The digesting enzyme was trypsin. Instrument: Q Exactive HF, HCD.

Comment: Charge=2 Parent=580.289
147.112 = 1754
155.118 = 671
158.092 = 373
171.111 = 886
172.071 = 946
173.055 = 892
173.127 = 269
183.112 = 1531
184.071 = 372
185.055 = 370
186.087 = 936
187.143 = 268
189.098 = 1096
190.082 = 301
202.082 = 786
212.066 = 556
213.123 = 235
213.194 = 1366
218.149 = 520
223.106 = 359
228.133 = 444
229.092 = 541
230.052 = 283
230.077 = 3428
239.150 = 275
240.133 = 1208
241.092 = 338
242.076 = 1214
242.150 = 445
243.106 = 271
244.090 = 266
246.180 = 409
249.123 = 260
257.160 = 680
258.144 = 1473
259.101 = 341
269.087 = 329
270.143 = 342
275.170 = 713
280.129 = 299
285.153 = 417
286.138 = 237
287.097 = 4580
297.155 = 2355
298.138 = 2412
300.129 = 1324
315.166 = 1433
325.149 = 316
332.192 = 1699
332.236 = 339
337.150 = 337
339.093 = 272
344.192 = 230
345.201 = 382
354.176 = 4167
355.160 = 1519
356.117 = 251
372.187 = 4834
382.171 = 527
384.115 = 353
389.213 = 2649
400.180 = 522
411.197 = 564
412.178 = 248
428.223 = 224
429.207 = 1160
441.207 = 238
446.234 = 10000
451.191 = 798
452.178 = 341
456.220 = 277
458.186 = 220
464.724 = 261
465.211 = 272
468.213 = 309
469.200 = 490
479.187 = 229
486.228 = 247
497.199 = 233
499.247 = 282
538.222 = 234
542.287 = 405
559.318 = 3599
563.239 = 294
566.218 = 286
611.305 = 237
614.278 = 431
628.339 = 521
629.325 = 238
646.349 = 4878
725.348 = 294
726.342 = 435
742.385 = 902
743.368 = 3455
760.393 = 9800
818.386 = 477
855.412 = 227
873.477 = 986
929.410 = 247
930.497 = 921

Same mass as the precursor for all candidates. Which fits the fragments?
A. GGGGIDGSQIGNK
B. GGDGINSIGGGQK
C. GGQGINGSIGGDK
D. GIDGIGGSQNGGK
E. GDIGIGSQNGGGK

Option B: GGDGINSIGGGQK. The b and y ion matches total 6 for A, 13 for B, 3 for C, 3 for D and 3 for E.

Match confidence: 0.99
Peaks accounted for: y(1) at 147.112, y(2) at 275.170, y(3) at 332.192, y(4) at 389.213, y(5) at 446.234, y(6) at 559.318, y(7) at 646.349, y(8) at 760.393, y(9) at 873.477, y(10) at 930.497, b(3) at 230.077, b(4) at 287.097, b(5) at 400.180, y(2)-H2O at 257.160, y(2)-NH3 at 258.144, y(3)-NH3 at 315.166, y(4)-NH3 at 372.187, y(5)-NH3 at 429.207, y(6)-NH3 at 542.287, y(7)-H2O at 628.339, y(7)-NH3 at 629.325, y(8)-H2O at 742.385, y(8)-NH3 at 743.368, b(3)-H2O at 212.066, b(4)-H2O at 269.087, b(5)-H2O at 382.171, b(6)-NH3 at 497.199, a(3) at 202.082, a(4) at 259.101, int. GQ-CO at 158.092, int. GI at 171.111, int. GGG at 172.071, int. GD at 173.055, int. GQ at 186.087, int. IN at 228.133, int. GGQ at 243.106, int. GIN at 285.153, int. DGI at 286.138, int. GGGQ at 300.129